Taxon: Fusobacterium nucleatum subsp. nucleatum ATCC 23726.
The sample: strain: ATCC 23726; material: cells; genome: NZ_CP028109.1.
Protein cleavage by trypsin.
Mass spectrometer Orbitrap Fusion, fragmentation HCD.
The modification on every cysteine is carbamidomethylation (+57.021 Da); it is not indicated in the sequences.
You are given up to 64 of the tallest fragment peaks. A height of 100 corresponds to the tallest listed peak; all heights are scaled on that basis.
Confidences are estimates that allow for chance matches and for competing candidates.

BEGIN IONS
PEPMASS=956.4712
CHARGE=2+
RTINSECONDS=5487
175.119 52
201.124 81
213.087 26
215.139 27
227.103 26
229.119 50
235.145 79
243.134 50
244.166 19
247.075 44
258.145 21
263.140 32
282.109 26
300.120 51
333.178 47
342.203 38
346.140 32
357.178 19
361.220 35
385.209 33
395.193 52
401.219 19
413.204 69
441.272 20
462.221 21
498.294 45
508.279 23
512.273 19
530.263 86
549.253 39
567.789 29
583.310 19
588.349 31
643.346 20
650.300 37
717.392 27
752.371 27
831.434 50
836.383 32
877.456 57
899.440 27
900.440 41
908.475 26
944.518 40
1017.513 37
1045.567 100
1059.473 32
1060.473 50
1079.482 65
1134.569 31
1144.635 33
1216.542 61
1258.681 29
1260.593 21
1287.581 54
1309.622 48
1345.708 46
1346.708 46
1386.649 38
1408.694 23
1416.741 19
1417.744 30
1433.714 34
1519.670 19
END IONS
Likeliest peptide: LPDSIVAHGWWTSEGEK
Estimated confidence: 0.90
Formula: C87H126N22O27; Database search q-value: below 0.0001; Protein match: Methionine--tRNA ligase (metG, Q8RE57); Protein positions: 282-298; Precursor neutral mass: 1910.928 Da; Residues whose order the peaks leave open: L1-S4, G9-W10, G15-K17
What each peak is: y3+ (333.178), y4+ (462.221), y5+ (549.253), y6+ (650.300), y7+ (836.383), y9+ (1079.482), y10+ (1216.542), y11+ (1287.581), y12+ (1386.649), b4+ (413.204), y2-H2O+ (258.145), b4-H2O+ (395.193), b5-H2O+ (508.279), a4+ (385.209), int(PDS-H2O) (282.109), int(PDS) (300.120), int(PDSIV) (512.273), int(PDSIVA) (583.310)
Likely also present: MDFTASNVTINENISVR/2 at m/z 955.97, with y1+ (175.119), b2+ (247.075), y3+ (361.220), y5+ (588.349), y6+ (717.392), y7+ (831.434), y8+ (944.518), y9+ (1045.567), y10+ (1144.635), y11+ (1258.681), y12+ (1345.708), y13+ (1416.741)